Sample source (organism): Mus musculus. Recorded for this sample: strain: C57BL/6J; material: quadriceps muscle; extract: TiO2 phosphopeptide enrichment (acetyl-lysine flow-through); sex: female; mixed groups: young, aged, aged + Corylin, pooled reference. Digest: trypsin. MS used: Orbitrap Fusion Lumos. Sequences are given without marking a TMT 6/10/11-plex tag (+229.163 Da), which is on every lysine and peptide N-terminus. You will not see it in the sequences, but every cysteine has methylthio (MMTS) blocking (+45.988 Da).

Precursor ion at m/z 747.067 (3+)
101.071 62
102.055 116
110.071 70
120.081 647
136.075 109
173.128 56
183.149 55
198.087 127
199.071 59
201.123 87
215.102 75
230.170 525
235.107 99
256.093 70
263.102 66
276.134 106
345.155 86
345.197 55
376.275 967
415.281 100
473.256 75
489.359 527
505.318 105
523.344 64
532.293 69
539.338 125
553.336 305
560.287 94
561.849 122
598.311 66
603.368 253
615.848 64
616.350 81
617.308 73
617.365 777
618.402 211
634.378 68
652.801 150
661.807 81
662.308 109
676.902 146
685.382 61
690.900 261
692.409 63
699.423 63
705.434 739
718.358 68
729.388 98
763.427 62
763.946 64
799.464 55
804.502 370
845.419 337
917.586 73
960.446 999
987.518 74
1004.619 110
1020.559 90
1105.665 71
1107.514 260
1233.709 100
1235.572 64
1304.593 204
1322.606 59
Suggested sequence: DQSGEVDFQSLVSQ[Deamidated]LK
Reliability: near certain
Modifications: deamidation on Q14 | Calculated monoisotopic mass: 2238.1785 Da | Intensity explained: 62% | Bond coverage: 14 of 15 | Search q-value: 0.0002 | Protein: Phosphorylase b kinase regulatory subunit alpha, skeletal muscle isoform (Phka1, P18826) | Position in protein: 757-772 | Organism: Mus musculus | Residues whose order the peaks leave open: E5-V6
Explained peaks: b7 = 960.45; y1 = 376.28; y4 = 705.43; Imm-F = 120.08; y2 = 489.36; tag ion = 230.17; y5 = 804.50; b6 = 845.42; b8 = 1107.51; y3 = 618.40; b10-H2O = 1304.59; Imm-E = 102.06; y7 = 1004.62; internal-FQ = 276.13; internal-DF-CO = 235.11; b3 = 560.29; internal-SL = 201.12; internal-VD = 215.10; b2 = 473.26; y6 = 917.59; b4 = 617.31; a3 = 532.29; internal-DF = 263.10; b9 = 1235.57; Imm-Q = 101.07; b10 = 1322.61; internal-SL-CO = 173.13; b1 = 345.20